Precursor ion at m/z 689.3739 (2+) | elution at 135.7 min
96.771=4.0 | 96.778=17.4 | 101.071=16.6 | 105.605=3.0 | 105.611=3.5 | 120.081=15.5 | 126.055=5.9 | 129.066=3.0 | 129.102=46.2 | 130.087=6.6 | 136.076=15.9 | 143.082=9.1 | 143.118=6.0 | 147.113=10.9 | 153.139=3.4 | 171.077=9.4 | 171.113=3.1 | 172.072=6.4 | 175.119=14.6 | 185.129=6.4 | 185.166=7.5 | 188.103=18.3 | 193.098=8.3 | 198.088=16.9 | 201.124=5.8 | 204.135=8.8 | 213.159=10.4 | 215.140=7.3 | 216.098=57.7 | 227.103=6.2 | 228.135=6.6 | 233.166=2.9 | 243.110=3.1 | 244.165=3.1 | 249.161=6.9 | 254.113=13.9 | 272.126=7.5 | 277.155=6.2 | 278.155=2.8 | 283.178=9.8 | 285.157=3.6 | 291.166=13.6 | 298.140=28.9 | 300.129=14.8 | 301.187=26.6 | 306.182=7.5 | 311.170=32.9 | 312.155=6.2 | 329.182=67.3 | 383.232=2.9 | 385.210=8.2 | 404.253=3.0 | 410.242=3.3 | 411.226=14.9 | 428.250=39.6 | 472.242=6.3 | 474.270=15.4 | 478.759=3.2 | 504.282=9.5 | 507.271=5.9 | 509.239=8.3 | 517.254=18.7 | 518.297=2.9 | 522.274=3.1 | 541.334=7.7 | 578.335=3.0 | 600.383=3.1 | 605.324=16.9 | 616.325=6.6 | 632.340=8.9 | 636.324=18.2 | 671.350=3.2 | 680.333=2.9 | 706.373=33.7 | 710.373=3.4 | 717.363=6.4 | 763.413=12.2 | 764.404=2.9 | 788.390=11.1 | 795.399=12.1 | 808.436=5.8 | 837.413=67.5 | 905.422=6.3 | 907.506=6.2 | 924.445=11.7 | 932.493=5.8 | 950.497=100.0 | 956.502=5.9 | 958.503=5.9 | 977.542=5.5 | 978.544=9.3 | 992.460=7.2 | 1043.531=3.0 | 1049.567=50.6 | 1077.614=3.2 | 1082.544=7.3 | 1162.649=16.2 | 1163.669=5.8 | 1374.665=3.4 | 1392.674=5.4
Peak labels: 129.102 = y_1-H2O | 130.087 = y_1-NH3 | 143.118 = int IG-CO | 147.113 = y_1 | 171.113 = int IG | 185.166 = int LV-CO | 188.103 = a_2 | 198.088 = b_2-H2O | 213.159 = int LV | 215.140 = int TL | 216.098 = b_2 | 228.135 = int NI | 285.157 = int NIG | 291.166 = y_3 | 301.187 = a_3 | 311.170 = b_3-H2O | 312.155 = b_3-NH3 | 329.182 = b_3 | 404.253 = y_4 | 410.242 = b_4-H2O | 411.226 = b_4-NH3 | 428.250 = b_4 | 518.297 = y_5 | 541.334 = b_5 | 605.324 = y_6 | 706.373 = y_7 | 837.413 = y_8 | 932.493 = y_9-H2O | 950.497 = y_9 | 1049.567 = y_10 | 1162.649 = y_11
Rank 1: NTLVIMTSNIGSK, probability 99%
Modifications: none; Chemical formula: C58H104N16O20S; Mass error: -0.1 ppm; Share of listed intensity explained: 57%; Bonds covered: 10 of 12; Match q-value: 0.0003; Order not fixed by the main ion series: N1-T2, G11-S12

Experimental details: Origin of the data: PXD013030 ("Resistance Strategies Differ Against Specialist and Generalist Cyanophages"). Sample details: organism: Synechococcus; treatment: cyanophage infection. Proteolysis was carried out with trypsin. The measurements used Q Exactive as the mass spectrometer and HCD for fragmentation.